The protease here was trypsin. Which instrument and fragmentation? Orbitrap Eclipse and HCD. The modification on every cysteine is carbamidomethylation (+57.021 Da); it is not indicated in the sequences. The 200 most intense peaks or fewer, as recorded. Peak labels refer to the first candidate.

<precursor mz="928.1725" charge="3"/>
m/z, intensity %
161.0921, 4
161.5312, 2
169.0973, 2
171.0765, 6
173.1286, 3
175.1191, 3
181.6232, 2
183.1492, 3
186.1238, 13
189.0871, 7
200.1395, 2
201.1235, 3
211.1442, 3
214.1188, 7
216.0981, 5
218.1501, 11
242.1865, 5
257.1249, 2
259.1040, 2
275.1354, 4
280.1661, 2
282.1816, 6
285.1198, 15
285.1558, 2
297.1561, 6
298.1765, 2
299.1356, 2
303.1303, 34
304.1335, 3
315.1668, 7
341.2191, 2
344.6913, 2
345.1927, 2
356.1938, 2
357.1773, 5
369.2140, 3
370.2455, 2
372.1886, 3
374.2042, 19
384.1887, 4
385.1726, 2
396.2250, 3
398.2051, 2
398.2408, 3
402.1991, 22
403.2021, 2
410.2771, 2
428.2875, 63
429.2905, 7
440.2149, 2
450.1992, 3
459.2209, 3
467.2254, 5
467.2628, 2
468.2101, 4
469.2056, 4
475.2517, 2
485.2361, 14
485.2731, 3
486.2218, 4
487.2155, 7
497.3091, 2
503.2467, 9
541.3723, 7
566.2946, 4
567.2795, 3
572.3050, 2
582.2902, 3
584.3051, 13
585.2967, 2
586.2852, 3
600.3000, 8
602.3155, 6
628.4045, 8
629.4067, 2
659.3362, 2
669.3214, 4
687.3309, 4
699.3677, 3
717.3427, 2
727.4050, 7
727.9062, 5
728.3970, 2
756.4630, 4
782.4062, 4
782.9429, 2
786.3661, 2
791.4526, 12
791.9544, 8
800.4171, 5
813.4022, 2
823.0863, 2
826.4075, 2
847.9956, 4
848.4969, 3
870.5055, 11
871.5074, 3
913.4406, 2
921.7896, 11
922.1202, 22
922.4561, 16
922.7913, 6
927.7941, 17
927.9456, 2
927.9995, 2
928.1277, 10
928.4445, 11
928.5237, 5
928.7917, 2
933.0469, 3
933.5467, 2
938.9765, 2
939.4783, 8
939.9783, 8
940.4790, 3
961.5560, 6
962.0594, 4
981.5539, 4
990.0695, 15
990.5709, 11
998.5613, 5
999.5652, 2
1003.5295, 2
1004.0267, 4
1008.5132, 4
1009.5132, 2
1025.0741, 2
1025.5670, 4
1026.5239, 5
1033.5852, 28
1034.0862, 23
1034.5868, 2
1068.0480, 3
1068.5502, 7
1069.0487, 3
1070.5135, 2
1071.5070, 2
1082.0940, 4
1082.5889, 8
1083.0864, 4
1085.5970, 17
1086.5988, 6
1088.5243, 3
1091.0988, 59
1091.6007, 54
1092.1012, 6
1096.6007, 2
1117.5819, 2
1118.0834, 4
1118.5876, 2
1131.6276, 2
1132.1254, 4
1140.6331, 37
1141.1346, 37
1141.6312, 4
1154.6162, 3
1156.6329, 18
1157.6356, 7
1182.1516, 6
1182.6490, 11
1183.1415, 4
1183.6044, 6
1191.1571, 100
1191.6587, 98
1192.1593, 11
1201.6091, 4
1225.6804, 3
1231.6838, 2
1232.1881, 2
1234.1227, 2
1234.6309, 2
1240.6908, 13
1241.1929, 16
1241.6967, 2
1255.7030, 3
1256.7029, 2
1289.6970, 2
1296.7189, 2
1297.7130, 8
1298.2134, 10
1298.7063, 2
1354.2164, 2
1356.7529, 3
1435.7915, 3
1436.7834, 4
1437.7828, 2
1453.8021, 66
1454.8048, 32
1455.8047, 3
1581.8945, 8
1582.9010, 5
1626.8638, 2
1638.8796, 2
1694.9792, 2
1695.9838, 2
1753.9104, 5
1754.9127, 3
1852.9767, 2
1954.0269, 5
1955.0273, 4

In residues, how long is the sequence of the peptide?
It has 28 residues.

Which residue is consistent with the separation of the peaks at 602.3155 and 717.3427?
The residue mass of aspartate (D) is 115.0269, which matches the gap of 115.0272.

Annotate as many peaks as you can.
y2 218.1501, y4 428.2875, y5 541.3723, y6 628.4045, y7 756.4630, y8 870.5055, y9 998.5613, y10 1085.5970, y11 1156.6329, y12 1255.7030, y13 1356.7529, y14 1453.8021, y14^2+ 727.4050, y15 1581.8945, y15^2+ 791.4526, y16 1694.9792, y16^2+ 847.9956, y18^2+ 933.0469, y19^2+ 961.5560, y20^2+ 990.0695, y21^2+ 1033.5852, y22^2+ 1091.0988, y23^2+ 1140.6331, y24^2+ 1191.1571, y25^2+ 1240.6908, y26^2+ 1297.7130, b2 189.0871, b3 303.1303, b4 402.1991, b5 503.2467, b6 602.3155, b7 717.3427, b12 1088.5243, b13 1201.6091, b17 1626.8638, y2-H2O 200.1395, y2-NH3 201.1235, y4-H2O 410.2771, y14-H2O 1435.7915, y14-NH3 1436.7834, y15-NH3^2+ 782.9429, y21-NH3^2+ 1025.0741, y22-H2O^2+ 1082.0940, y22-NH3^2+ 1082.5889, y23-H2O^2+ 1131.6276, y23-NH3^2+ 1132.1254, y24-H2O^2+ 1182.1516, y24-NH3^2+ 1182.6490, y25-H2O^2+ 1231.6838, b2-H2O 171.0765, b3-H2O 285.1198, b4-H2O 384.1887, b4-NH3 385.1726, b5-H2O 485.2361, b5-NH3 486.2218, b6-H2O 584.3051, b8-H2O 786.3661, b12-H2O 1070.5135, b13-H2O 1183.6044, a2 161.0921, a3 275.1354, a4 374.2042, a5 475.2517, internal-LP-CO 183.1492, internal-NV-CO 186.1238, internal-LP 211.1442, internal-NV 214.1188, internal-TN 216.0981, internal-LK 242.1865, internal-SGGG 259.1040, internal-PTV-H2O 280.1661, internal-PIA 282.1816, internal-GGGL 285.1558, internal-TNV-H2O 297.1561, internal-PTV 298.1765, internal-TNV 315.1668, internal-GGLL 341.2191, internal-PTVA 369.2140, b3 isotope 304.1335, b4 isotope 403.2021, y4 isotope 429.2905, y6 isotope 629.4067, y14^2+ isotope 727.9062, y15^2+ isotope 791.9544, y16^2+ isotope 848.4969, y8 isotope 871.5074, y18^2+ isotope 933.5467, y19^2+ isotope 962.0594, y20^2+ isotope 990.5709, y9 isotope 999.5652, y21-NH3^2+ isotope 1025.5670, y21^2+ isotope 1034.0862, y21^2+ 2nd isotope 1034.5868, y22-NH3^2+ isotope 1083.0864, y10 isotope 1086.5988, y22^2+ isotope 1091.6007, y22^2+ 2nd isotope 1092.1012, y23^2+ isotope 1141.1346, y23^2+ 2nd isotope 1141.6312, y11 isotope 1157.6356, y24-NH3^2+ isotope 1183.1415, y24^2+ isotope 1191.6587, y24^2+ 2nd isotope 1192.1593, y25-H2O^2+ isotope 1232.1881, y25^2+ isotope 1241.1929, y25^2+ 2nd isotope 1241.6967, y12 isotope 1256.7029, y26^2+ isotope 1298.2134, y26^2+ 2nd isotope 1298.7063, y14-NH3 isotope 1437.7828, y14 isotope 1454.8048, y14 2nd isotope 1455.8047, y15 isotope 1582.9010, y16 isotope 1695.9838

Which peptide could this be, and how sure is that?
{"STNVTVDSGGGLLKPTVASQNQSLPIAK": "secure"}